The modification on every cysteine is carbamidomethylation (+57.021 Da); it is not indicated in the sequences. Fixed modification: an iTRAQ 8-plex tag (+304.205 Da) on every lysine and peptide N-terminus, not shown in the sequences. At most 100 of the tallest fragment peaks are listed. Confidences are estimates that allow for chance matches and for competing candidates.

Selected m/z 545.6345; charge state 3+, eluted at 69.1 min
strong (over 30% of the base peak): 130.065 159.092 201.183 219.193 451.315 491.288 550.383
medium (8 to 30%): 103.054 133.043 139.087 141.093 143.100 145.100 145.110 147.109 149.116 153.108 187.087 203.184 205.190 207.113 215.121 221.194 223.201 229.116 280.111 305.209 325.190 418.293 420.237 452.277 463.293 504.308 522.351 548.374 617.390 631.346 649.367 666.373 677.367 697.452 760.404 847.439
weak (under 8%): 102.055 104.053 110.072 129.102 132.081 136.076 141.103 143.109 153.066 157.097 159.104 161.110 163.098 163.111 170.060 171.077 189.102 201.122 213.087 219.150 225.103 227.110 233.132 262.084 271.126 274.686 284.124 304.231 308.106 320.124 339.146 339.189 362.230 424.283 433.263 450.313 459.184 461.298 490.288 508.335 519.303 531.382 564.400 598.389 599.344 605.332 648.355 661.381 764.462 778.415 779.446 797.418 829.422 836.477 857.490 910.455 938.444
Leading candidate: WWTCFVK
Reliability: 99%
Runners-up: nothing close
Mods: only the fixed ones; Formula: C65[13C]14H115N17[15N]2O16S; Theoretical neutral mass: 1633.8900 Da; Precursor error: -5.1 ppm; Backbone bonds with an ion: 6 of 6; Protein's organism: Homo sapiens; Precursor neutral mass: 1633.882 Da; Residues whose order the peaks leave open: none
Peak labels:
- y(1) +K, 451.315
- y(2) +V, 550.383
- y(3) +F, 697.452
- b(1) +W, 491.288
- b(2) +W, 677.367
- b(3) +T, 778.415
- b(4) +C, 938.444
- b(3)-H2O, 760.404
- a(1), 463.293
- a(2), 649.367
- a(4), 910.455
- Imm-C(cam), 133.043
- Imm-W, 159.092
- cleaved tag, 305.209

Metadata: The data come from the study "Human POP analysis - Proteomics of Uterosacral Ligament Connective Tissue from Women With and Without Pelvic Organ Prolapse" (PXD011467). Organism(s): Homo sapiens. Recorded for this sample: material: uterosacral ligament connective tissue. The proteins underwent trypsin digestion. MS instrument: Q Exactive.